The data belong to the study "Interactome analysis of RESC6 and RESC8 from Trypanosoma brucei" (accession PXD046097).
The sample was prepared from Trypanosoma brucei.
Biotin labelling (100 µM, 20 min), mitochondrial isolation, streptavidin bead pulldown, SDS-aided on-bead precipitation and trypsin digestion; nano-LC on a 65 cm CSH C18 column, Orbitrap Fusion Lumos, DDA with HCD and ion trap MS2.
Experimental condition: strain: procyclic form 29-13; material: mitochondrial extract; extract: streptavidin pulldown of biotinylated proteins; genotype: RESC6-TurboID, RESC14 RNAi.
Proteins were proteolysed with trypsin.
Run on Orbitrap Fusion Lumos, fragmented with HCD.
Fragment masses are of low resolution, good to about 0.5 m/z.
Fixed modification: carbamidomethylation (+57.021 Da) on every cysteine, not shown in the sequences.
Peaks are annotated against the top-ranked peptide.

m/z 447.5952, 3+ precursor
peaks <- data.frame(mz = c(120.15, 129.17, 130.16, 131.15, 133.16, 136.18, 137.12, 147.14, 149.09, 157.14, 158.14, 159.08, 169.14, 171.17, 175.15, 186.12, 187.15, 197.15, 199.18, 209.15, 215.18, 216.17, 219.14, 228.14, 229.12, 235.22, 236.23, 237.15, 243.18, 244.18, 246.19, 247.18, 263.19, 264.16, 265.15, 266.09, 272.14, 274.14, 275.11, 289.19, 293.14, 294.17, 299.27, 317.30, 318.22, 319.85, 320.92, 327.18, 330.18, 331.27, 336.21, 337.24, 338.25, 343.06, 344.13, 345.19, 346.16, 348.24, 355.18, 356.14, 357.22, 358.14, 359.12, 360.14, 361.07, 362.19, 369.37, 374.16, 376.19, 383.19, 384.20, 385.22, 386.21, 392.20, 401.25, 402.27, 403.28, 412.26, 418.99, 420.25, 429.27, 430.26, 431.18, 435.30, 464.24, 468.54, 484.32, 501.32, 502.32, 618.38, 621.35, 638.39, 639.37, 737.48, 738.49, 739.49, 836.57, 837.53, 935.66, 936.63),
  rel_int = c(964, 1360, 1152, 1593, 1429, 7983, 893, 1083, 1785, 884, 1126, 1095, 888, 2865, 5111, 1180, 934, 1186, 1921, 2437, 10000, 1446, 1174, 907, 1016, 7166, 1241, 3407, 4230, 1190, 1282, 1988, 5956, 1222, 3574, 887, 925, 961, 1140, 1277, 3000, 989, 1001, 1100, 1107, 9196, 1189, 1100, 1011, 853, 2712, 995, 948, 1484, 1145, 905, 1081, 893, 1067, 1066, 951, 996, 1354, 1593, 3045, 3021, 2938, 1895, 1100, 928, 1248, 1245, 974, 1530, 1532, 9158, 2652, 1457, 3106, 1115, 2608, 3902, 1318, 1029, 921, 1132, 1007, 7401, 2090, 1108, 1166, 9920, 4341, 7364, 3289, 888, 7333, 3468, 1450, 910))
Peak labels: 136.18 -> Imm-Y | 157.14 -> y1-H2O | 158.14 -> y1-NH3 | 175.15 -> y1 | 215.18 -> a2 | 243.18 -> b2 | 319.85 -> y6++ | 369.37 -> y7++ | 402.27 -> y4 | 403.28 -> y4 M+1 | 418.99 -> y8++ | 468.54 -> y9++ | 484.32 -> y5-NH3 | 501.32 -> y5 | 502.32 -> y5 M+1 | 638.39 -> y6 | 639.37 -> y6 M+1 | 737.48 -> y7 | 738.49 -> y7 M+1 | 836.57 -> y8 | 837.53 -> y8 M+1 | 935.66 -> y9 | 936.63 -> y9 M+1
Proposed sequence: LEYVVVHVGGIR 0.99
Elemental formula: C62H101N17O16; Monoisotopic mass: 1339.7612 Da; Source protein: Uncharacterized protein (Tb07.27E10.570, Q57ZG1); Location: 1470-1481; Measured neutral mass: 1339.764 Da; Stretches of unproven order: L1-E2, G9-I11